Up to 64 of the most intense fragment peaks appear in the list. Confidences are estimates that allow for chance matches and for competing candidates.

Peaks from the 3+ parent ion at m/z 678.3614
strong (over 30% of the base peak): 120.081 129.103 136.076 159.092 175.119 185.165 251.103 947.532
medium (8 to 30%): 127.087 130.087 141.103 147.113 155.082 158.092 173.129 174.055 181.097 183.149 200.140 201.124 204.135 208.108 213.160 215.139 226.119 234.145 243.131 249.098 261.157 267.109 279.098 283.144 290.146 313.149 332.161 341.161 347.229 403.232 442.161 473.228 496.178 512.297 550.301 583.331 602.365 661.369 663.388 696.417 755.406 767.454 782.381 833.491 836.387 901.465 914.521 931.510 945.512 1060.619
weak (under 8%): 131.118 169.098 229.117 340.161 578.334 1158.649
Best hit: VIQHENDHLNGILFIDR (near certain, 99%)
Calculated monoisotopic mass: 2032.0490 Da
Explained intensity: 29%
Cleavages seen: 10 of 16
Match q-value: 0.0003
Taxon: Treponema denticola
Measured neutral mass: 2032.062 Da
Peak labels:
175.119,y1
120.081,immonium F
185.165,a2
947.532,y8
663.388,y5
833.491,y7
550.301,y4
1060.619,y9
836.387,b7
496.178,int(HEND)
290.146,y2
213.160,b2
158.092,y1-NH3
403.232,y3

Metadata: The sample derives from Treponema denticola ATCC 35405. Experimental condition: strain: ATCC 35405. The digest was prepared with trypsin. Measured on Q Exactive (HCD).